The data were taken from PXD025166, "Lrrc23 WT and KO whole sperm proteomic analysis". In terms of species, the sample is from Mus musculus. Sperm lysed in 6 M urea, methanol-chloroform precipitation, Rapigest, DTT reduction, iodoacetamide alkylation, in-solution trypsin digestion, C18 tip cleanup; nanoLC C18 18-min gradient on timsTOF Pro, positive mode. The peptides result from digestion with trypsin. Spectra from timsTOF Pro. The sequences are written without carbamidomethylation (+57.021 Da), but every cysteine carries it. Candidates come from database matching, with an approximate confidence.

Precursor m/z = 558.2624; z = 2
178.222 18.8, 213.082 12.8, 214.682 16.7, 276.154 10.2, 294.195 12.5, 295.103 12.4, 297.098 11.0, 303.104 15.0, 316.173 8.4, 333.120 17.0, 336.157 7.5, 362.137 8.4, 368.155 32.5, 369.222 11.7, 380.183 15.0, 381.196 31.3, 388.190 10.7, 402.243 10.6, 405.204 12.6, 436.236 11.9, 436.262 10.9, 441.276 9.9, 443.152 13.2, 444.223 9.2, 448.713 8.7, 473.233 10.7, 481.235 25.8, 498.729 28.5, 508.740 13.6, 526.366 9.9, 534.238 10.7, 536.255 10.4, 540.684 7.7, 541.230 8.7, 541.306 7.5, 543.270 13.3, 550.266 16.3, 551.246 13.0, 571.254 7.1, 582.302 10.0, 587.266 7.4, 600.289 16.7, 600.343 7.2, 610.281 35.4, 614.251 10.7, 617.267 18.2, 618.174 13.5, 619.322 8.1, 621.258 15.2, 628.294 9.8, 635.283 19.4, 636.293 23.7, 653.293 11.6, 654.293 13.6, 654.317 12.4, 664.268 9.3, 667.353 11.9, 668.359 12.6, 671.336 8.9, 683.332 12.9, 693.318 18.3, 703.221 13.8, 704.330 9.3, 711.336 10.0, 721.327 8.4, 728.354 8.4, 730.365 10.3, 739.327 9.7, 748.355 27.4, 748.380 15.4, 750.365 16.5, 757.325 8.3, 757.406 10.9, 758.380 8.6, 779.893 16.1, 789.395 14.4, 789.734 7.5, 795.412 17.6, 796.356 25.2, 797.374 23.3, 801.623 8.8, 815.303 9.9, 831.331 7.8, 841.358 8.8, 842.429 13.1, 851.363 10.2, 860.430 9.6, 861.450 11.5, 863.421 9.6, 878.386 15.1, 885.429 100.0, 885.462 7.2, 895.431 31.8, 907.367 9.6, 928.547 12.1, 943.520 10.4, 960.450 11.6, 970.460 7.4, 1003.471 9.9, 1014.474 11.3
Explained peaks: {"y2": 276.15, "y3": 405.20, "y4": 534.24, "y5": 635.28, "y6": 748.38, "y7": 885.43, "y8": 1014.47, "b3": 368.16, "b4": 481.24, "b6": 711.34, "y5-H2O": 617.27, "y6-H2O": 730.37, "y8-H2O^2": 498.73, "b6-H2O": 693.32, "a6": 683.33}
Call: TEHLTEEEK [very high]
Molecular formula: C46H74N12O20
Calculated mass: 1114.5142 Da
Error: -3.6 ppm
Backbone bonds with an ion: 7 of 8
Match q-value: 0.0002
Protein match: Ankyrin repeat domain-containing protein 13A (Ankrd13a, Q80UP5)
Taxon: Mus musculus
Observed mass: 1114.510 Da
Residues whose order the peaks leave open: E8-K9